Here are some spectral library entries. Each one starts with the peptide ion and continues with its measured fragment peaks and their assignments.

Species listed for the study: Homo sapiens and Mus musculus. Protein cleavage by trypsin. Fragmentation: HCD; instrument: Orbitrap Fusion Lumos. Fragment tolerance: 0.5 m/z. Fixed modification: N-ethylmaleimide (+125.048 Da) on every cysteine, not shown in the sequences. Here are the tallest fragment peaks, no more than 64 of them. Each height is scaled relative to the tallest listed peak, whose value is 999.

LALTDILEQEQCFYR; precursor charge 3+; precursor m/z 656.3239
175.22	270	y1
185.11	509	b2
215.11	313	?
227.24	248	?
240.40	385	?
241.34	379	?
246.91	318	?
258.12	238	?
283.05	226	?
291.24	375	?
298.30	285	b3
312.08	361	?
326.28	237	?
330.10	478	?
364.99	257	?
370.82	248	b7++
401.01	366	?
442.07	314	?
459.41	246	?
467.33	252	?
471.27	235	?
481.15	370	?
485.20	283	y3
496.36	330	?
499.94	280	?
514.20	323	b5
515.19	270	?
533.96	254	?
581.64	301	?
601.41	235	?
623.25	242	?
627.29	284	b6
670.41	311	?
672.31	272	?
686.18	276	?
688.34	311	?
689.18	286	?
696.76	233	?
713.23	671	y4
714.22	408	y4 M+1
715.32	239	?
725.30	234	?
736.95	247	?
752.40	302	?
791.47	357	?
804.44	266	?
817.64	300	?
841.38	499	y5
842.22	273	y5 M+1
849.51	296	?
877.69	236	?
902.39	250	?
953.41	382	?
970.39	789	y6
1008.36	347	?
1020.44	312	?
1021.42	261	?
1081.38	365	?
1082.36	381	?
1098.47	999	y7
1099.42	231	y7 M+1
1227.47	315	y8
1228.56	396	?
1229.65	235	?
Reliability: almost certain

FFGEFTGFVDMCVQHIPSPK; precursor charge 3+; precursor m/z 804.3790
159.12	119	?
201.23	208	?
229.06	336	?
244.19	347	y2
260.07	124	?
267.12	999	a2
268.07	147	?
272.25	163	?
276.12	124	?
277.14	125	b2-H2O
295.22	161	b2
331.18	179	y3
334.14	321	b3-H2O
357.25	127	?
376.20	288	?
377.95	119	?
408.18	186	?
410.21	165	y4-H2O
425.17	168	?
428.17	684	y4
429.20	157	y4 M+1
435.46	126	?
436.30	156	?
445.24	132	?
532.31	653	?
541.31	124	y5
631.34	154	?
633.33	143	?
639.34	140	?
640.54	142	?
678.34	118	y6
689.57	122	?
692.40	155	?
717.41	158	?
739.94	124	y12++
742.36	174	?
762.39	142	?
799.07	163	?
813.63	115	y13++
830.43	128	?
835.02	141	?
839.23	148	?
842.03	224	y14++
853.67	144	?
858.54	127	b14-H2O++
859.46	114	?
892.60	292	y15++
924.35	204	?
952.52	190	?
959.44	190	?
966.36	158	y16++
970.36	163	?
977.53	185	?
986.18	128	?
1059.13	261	y18++
1064.50	177	?
1121.58	697	?
1133.63	221	y9
1234.52	313	?
1264.78	150	y10
1379.66	343	y11
1380.57	210	y11 M+1
1381.68	139	?
1478.72	125	y12
Reliability: almost certain

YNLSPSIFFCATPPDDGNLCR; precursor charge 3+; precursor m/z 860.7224
191.19	107	?
201.03	156	?
213.09	66	?
228.09	126	?
234.91	64	?
266.96	60	?
272.16	58	?
278.12	195	b2
298.14	114	?
328.22	69	?
339.14	86	?
365.00	69	?
391.19	72	b3
405.24	89	?
417.26	120	?
451.29	112	?
478.36	91	b4
547.31	65	?
556.26	999	y9++
557.40	417	?
569.90	83	?
574.34	85	?
583.10	75	?
606.74	119	y10++
623.17	85	?
640.91	66	?
677.37	59	?
680.30	84	?
687.27	279	y5
688.29	127	y5 M+1
745.36	79	?
747.24	74	?
757.30	127	b7-H2O
769.37	65	?
802.63	64	?
803.51	149	?
807.38	64	?
818.35	62	?
821.18	62	?
839.52	59	?
845.39	218	?
855.16	62	?
895.14	76	?
901.28	68	?
908.94	97	?
918.50	73	?
919.39	72	?
988.54	124	?
1003.42	105	y16++
1014.41	297	y8
1015.42	217	y8 M+1
1033.40	90	b18++
1044.14	96	?
1069.42	58	b9
1079.64	70	?
1092.04	71	?
1093.50	56	y9-H2O
1095.47	66	y18++
1111.48	993	y9
1112.45	407	y9 M+1
1212.52	197	y10
1213.46	127	y10 M+1
1493.39	71	?
1787.76	67	y14-H2O
Reliability: almost certain

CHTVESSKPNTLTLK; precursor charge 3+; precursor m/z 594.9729
147.15	280	y1
169.08	206	?
171.17	116	?
175.20	136	?
197.16	121	?
260.27	149	y2
272.10	117	?
321.86	354	?
361.25	303	y3
366.20	114	b2
393.85	300	y7++
401.25	129	?
422.38	178	?
423.14	259	?
437.63	242	?
441.58	251	?
449.29	141	?
457.98	130	y8++
466.04	121	?
467.07	254	b3
493.29	140	?
522.33	174	?
530.94	140	?
539.52	216	?
548.23	117	b4-H2O or b9++
566.32	259	b4
567.64	219	?
574.32	298	?
580.15	795	?
582.78	116	?
588.52	257	?
589.43	237	?
591.39	154	?
609.38	162	y11++
650.33	182	?
658.51	123	?
678.36	186	?
693.98	153	?
695.38	241	b5
701.14	139	?
713.42	124	?
739.53	155	?
740.39	139	?
747.33	168	?
753.53	140	?
768.43	136	?
774.95	126	?
777.47	130	?
778.47	122	?
782.43	121	b6
786.49	999	y7
787.51	409	y7 M+1
788.38	162	?
796.39	124	?
833.33	206	?
844.39	340	?
845.40	119	?
846.40	140	?
869.15	392	b7
874.42	254	?
875.32	188	?
881.45	129	?
909.49	222	?
997.51	130	b8
Reliability: almost certain